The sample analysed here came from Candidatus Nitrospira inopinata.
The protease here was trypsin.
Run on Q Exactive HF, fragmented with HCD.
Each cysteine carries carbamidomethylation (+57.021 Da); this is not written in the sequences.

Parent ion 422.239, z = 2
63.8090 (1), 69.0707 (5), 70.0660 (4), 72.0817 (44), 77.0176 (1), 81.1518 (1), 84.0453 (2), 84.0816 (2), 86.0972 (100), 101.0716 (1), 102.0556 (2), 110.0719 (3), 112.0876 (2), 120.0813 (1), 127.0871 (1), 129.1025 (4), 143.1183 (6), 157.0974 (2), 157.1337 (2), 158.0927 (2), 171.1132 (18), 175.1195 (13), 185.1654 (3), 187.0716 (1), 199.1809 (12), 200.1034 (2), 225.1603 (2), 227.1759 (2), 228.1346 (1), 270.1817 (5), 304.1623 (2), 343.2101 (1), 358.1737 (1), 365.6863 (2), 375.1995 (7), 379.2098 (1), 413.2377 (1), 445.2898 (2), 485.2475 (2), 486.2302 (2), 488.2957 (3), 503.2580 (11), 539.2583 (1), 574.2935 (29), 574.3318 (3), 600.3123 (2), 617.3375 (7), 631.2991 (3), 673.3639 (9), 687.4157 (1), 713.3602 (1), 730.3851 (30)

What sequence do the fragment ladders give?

The precursor is at m/z 422.239, its charge is 2+, and its neutral mass is 842.463 Da.

y series, C-terminal residue first, counted from water plus a proton (19.018):
y1 175.1195: +156.1017 = R
y2 304.1623: +129.0428 = E
y3 375.1995: +71.0372 = A
y4 503.2580: +128.0585 = Q
y5 574.2935: +71.0355 = A
y6 673.3639: +99.0704 = V
y7 730.3851: +57.0212 = G
Gap between the last y ion and the whole peptide (MH+): 113.09 = L/I

b ions: N-terminus first, starting mass one proton (1.007):
b2 171.1132: +170.1059 = possibly A + V, or G + L/I
b3 270.1817: +99.0685 = V

The matched peptide reads IGVAQAER and has a calculated mass of 842.461 Da. Caveat: nothing in these steps tells L from I.

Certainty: firm
Peak assignments: 175.1195 [y1 +R], 304.1623 [y2 +E], 375.1995 [y3 +A], 503.2580 [y4 +Q], 574.2935 [y5 +A], 673.3639 [y6 +V], 730.3851 [y7 +G], 171.1132 [b2 +IG], 270.1817 [b3 +V], 158.0927 [y1-NH3], 358.1737 [y3-NH3], 485.2475 [y4-H2O], 486.2302 [y4-NH3], 713.3602 [y7-NH3], 143.1183 [a2], 413.2377 [precursor-H2O++], 129.1025 [int(GV-CO)], 157.0974 [int(GV)], 200.1034 [int(AQ)], 228.1346 [int(GVA)], 72.0817 [imm. V], 84.0453 [imm. E-H2O], 86.0972 [imm. L/I], 101.0716 [imm. Q], 102.0556 [imm. E], 112.0876 [imm. R-NH3]